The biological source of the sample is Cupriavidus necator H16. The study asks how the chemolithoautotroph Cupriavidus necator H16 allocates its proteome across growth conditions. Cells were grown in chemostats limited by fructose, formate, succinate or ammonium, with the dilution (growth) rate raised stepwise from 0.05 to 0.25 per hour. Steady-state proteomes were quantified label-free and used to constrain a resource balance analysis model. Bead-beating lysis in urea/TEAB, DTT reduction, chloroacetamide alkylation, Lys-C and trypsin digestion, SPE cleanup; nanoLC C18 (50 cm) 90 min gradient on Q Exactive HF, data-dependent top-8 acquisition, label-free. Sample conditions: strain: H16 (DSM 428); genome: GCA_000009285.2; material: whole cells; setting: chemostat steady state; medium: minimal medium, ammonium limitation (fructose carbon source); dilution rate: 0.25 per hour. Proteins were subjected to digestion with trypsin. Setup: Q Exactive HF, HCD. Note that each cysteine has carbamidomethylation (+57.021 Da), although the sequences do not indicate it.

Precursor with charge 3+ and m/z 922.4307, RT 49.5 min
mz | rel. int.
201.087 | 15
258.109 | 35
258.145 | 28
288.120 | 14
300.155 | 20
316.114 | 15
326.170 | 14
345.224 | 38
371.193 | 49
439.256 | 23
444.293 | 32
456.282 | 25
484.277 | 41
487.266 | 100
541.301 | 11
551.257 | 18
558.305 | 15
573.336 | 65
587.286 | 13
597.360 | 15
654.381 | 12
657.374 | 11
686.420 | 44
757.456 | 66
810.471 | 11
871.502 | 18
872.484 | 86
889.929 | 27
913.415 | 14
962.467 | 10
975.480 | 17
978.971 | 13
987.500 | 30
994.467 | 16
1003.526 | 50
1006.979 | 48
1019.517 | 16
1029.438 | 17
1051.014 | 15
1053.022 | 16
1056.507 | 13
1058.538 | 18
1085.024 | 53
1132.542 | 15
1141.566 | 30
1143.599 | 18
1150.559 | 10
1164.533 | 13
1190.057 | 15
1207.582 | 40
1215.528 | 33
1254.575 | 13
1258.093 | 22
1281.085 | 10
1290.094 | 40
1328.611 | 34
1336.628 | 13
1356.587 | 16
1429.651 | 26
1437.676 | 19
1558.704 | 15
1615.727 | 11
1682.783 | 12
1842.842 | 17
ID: SVAEDYLGGHGEITEGM(ox)MN(deam)AIEVGIR
Match confidence: 0.60
Other contenders: SVAEDYLGGHGEITEGMM(ox)N(deam)AIEVGIR (0.35)
Source protein: NAD-reducing hydrogenase HoxS subunit beta (hoxH, P22320); Position in protein: 428-453; Organism: Cupriavidus necator; Precursor neutral mass: 2764.270 Da
Assignments for the leading candidate:
mz,ion
201.087,int. AE
258.145,b3
288.120,int. TEG
300.155,int. VAE
316.114,int. AED
345.224,y3
444.293,y4
573.336,y5
686.420,y6
757.456,y7
872.484,y8
962.467,y19-CH4SO 2+
994.467,y19 2+
1003.526,y9
1051.014,y20 2+
1132.542,y21 2+
1150.559,y10
1190.057,y22 2+
1207.582,y11
1215.528,b12
1254.575,y23 2+
1258.093,y24-CH4SO 2+
1281.085,y24-H2O 2+
1290.094,y24 2+
1328.611,b13
1336.628,y12
1429.651,b14
1437.676,y13
1558.704,b15
1615.727,b16